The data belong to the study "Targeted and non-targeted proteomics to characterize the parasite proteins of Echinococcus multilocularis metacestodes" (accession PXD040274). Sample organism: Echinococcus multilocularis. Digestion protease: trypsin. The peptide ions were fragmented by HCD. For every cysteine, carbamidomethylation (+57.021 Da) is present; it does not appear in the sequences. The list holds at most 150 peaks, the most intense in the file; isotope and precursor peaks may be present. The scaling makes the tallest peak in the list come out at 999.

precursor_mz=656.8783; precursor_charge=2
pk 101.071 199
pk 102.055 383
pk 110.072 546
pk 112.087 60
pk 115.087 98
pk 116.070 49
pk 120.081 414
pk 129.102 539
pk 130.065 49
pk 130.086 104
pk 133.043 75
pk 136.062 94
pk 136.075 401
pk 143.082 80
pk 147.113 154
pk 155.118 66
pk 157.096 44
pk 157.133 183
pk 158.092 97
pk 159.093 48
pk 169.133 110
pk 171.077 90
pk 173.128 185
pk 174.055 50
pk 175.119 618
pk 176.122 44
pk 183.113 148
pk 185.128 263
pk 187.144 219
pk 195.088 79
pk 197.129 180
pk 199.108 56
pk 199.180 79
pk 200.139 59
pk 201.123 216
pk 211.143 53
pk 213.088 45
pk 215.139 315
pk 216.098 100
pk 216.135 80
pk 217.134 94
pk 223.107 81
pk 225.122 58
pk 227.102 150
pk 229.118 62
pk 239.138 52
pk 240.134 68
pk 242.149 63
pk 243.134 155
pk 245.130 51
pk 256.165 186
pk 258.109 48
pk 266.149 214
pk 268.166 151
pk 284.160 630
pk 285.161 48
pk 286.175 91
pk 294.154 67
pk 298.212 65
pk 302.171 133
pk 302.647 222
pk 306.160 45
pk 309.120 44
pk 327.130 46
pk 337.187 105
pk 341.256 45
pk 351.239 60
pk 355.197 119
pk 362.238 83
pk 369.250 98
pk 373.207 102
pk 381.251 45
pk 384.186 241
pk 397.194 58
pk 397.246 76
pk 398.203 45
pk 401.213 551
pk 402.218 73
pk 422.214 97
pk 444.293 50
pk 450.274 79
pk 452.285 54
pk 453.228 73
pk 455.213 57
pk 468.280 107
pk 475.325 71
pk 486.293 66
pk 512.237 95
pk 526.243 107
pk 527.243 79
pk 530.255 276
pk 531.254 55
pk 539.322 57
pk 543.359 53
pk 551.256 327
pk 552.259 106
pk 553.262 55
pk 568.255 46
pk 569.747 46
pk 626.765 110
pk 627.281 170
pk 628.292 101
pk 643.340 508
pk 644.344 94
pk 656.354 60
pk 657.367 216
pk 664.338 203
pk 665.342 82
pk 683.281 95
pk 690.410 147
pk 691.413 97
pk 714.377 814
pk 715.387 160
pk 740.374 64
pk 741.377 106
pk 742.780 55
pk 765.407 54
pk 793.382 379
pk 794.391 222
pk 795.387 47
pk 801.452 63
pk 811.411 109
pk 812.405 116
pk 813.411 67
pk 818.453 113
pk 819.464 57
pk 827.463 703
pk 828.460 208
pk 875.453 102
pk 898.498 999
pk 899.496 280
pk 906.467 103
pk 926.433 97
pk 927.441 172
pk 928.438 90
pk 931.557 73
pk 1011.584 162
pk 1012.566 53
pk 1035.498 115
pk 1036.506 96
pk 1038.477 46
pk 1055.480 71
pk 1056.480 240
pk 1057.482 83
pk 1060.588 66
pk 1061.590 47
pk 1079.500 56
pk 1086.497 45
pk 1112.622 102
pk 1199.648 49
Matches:
1. LSTIALALEPER: very strong
Mods: none
Molecular formula: C58H101N15O19
Precursor mass error: +1.7 ppm
Bonds covered: 9 of 11
Protein: Serine:threonine protein phosphatase 2A 65 kDa (A0A068Y1G7)
Protein positions: 36-47
Species: Echinococcus multilocularis
Order not shown by the fragments: L1-S2, P10-E11
Fragment assignments:
mz,ion
102.055,E immonium
112.087,R-NH3 immonium
158.092,y1-NH3
173.128,a2
175.119,y1
176.122,y1 iso1
183.113,b2-H2O
201.123,b2
256.165,ALA internal
268.166,TIA-H2O internal
284.160,b3-H2O
285.161,b3-H2O iso1
286.175,TIA internal
298.212,IAL internal
302.171,b3
369.250,IALA internal
373.207,STIA internal
384.186,y3-NH3
397.246,b4-H2O
401.213,y3
402.218,y3 iso1
468.280,b5-H2O
486.293,b5
530.255,y4
531.254,y4 iso1
643.340,y5
644.344,y5 iso1
714.377,y6
827.463,y7
828.460,y7 iso1
898.498,y8
899.496,y8 iso1
1011.584,y9
1112.622,y10